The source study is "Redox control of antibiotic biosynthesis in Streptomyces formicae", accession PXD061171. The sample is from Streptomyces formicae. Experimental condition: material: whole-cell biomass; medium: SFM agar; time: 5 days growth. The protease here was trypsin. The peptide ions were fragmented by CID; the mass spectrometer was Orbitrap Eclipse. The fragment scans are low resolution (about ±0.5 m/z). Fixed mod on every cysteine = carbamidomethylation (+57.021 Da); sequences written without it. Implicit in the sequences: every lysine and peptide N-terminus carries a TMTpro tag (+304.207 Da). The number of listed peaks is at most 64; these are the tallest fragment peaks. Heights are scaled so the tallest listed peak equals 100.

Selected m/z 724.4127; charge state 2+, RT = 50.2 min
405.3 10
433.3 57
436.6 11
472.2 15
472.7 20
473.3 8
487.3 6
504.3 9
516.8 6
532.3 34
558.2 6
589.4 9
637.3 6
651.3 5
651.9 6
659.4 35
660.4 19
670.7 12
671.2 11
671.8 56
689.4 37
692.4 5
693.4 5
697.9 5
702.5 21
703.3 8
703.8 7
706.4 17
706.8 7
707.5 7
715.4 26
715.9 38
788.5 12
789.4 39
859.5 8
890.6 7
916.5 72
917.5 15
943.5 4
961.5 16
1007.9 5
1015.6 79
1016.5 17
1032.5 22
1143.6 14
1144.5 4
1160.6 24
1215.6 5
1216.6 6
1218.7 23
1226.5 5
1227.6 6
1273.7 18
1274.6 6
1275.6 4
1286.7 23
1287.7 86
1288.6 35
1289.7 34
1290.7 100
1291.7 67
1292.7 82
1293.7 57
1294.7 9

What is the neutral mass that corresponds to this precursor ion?
1446.811 Da, found by subtracting 1.00728 from the m/z and multiplying the difference by 2.

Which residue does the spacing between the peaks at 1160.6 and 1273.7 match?
The residue mass of leucine or isoleucine (L/I) is 113.1, which matches the gap of 113.1.

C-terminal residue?
R, that is, arginine.

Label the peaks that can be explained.
y4	487.3
y5	558.2
y6	659.4
y7	788.5
y8	859.5
y9	916.5
y10	1015.6
b1	433.3
b2	532.3
b3	589.4
b4	660.4
b5	789.4
b6	890.6
b7	961.5
b8	1032.5
b9	1160.6
b10	1273.7
b7-H2O	943.5
b9-NH3	1143.6
a1	405.3
a2	504.3
parent-H2O++	715.9
y9 iso1	917.5
y10 iso1	1016.5
b9-NH3 iso1	1144.5
b10 iso1	1274.6

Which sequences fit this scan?
QVGAETAAQLR
How sure: 0.99

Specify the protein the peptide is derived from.
Phosphoribosylaminoimidazole-succinocarboxamide synthase (purC, A0A291QAU1), residues 173 to 183.

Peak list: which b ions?
b1, b2, b3, b4, b5, b6, b7, b8, b9 and b10.

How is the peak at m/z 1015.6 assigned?
m/z 1015.6 is identified as y10, representing the last 10 residues (VGAETAAQLR), charge 1+.